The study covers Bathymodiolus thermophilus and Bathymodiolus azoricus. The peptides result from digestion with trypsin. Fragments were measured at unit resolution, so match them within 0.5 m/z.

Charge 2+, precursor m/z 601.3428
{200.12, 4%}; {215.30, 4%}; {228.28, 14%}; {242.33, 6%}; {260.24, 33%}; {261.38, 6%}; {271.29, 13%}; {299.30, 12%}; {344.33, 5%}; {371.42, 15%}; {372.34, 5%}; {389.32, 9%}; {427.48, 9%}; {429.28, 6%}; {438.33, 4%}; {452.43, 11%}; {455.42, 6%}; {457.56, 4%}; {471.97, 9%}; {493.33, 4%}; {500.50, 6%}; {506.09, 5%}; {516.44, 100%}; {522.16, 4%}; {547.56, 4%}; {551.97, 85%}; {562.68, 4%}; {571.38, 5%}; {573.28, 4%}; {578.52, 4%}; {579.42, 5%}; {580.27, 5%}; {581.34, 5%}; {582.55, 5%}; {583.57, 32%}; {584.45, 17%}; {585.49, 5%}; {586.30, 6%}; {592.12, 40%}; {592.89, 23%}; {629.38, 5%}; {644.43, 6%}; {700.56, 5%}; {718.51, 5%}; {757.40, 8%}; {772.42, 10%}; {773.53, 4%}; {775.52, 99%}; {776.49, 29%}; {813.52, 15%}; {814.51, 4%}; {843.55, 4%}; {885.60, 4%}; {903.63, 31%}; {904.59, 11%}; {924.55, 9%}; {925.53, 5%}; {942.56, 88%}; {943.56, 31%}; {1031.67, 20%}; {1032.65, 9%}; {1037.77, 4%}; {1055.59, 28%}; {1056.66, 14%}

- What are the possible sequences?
  VAGAKGDTIELK, 0.99

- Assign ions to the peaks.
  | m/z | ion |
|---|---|
| 260.24 | y2 |
| 389.32 | y3 |
| 718.51 | y6 |
| 775.52 | y7 |
| 903.63 | y8 |
| 452.43 | y8(2+) |
| 1031.67 | y10 |
| 516.44 | y10(2+) |
| 551.97 | y11(2+) |
| 228.28 | b3 |
| 299.30 | b4 |
| 427.48 | b5 |
| 813.52 | b9 |
| 942.56 | b10 |
| 471.97 | b10(2+) |
| 1055.59 | b11 |
| 242.33 | y2-H2O |
| 885.60 | y8-H2O |
| 581.34 | b7-H2O |
| 924.55 | b10-H2O |
| 1037.77 | b11-H2O |
| 271.29 | a4 |
| 571.38 | a7 |
| 592.12 | parent-H2O(2+) |
| 776.49 | y7 iso1 |
| 814.51 | b9 iso1 |
| 904.59 | y8 iso1 |
| 943.56 | b10 iso1 |
| 1032.65 | y10 iso1 |
| 1056.66 | b11 iso1 |

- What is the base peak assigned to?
  m/z 516.44 represents y10(2+), namely the last 10 residues (GAKGDTIELK), charge 2+.

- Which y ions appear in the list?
  y2, y3, y6, y7, y8, y10 and y11.

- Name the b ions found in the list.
  b3, b4, b5, b9, b10 and b11.

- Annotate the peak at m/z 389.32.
  For m/z 389.32, the assignment is y3: the last 3 residues (ELK), charge 1+.